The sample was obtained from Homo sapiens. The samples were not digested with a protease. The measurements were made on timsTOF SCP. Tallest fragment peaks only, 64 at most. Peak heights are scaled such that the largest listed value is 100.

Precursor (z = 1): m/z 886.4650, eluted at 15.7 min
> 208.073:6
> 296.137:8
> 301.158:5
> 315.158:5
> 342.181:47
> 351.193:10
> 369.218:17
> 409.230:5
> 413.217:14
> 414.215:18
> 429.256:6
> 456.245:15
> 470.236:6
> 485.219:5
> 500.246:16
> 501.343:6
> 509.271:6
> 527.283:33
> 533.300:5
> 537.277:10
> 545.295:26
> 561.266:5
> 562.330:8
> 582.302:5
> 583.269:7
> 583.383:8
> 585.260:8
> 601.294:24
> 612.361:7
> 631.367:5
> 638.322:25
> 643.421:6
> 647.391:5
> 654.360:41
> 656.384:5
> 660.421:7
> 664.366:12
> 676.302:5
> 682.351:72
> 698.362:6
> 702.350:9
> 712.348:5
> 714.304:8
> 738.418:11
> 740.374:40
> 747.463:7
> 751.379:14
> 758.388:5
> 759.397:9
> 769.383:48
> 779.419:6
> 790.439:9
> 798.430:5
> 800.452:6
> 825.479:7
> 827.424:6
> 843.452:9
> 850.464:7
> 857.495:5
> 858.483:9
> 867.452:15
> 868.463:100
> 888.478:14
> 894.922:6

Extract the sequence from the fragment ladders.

In neutral form, the 1+ precursor at m/z 886.4650 has a mass of 885.458 Da.

In the y series, reading runs from the C-terminus and begins at water plus a proton (19.018):
y(n) 342.181: +323.163 = an unassigned stretch
y(n) 413.217: +71.036 = A
y(n) 500.246: +87.029 = S
y(n) 601.294: +101.048 = T
y(n) 702.350: +101.056 = T
Last y ion to MH+: 184.12 = possibly A + L/I

In the b series, reading runs from the N-terminus and begins at a proton (1.007):
b(n) 545.295: +544.288 = an unassigned stretch
b(n) 682.351: +137.056 = H
b(n) 769.383: +87.032 = S
Difference between MH+ less water and the last b ion: 99.07 = V

These steps get as far as [gap 184.12]TTSAHSV, leaving the gaps open.

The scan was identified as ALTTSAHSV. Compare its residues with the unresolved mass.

- AL: calculated 184.121, observed 184.12
Total: 885.456 Da calculated, 885.458 Da from the precursor.

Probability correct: 99%
Peak annotations: 296.137 (SAH internal) | 342.181 (y3) | 369.218 (b4-H2O) | 413.217 (y4) | 456.245 (b5-H2O) | 500.246 (y5) | 527.283 (b6-H2O) | 545.295 (b6) | 601.294 (y6) | 654.360 (a7) | 682.351 (b7) | 702.350 (y7) | 751.379 (b8-H2O) | 769.383 (b8) | 868.463 (precursor-H2O)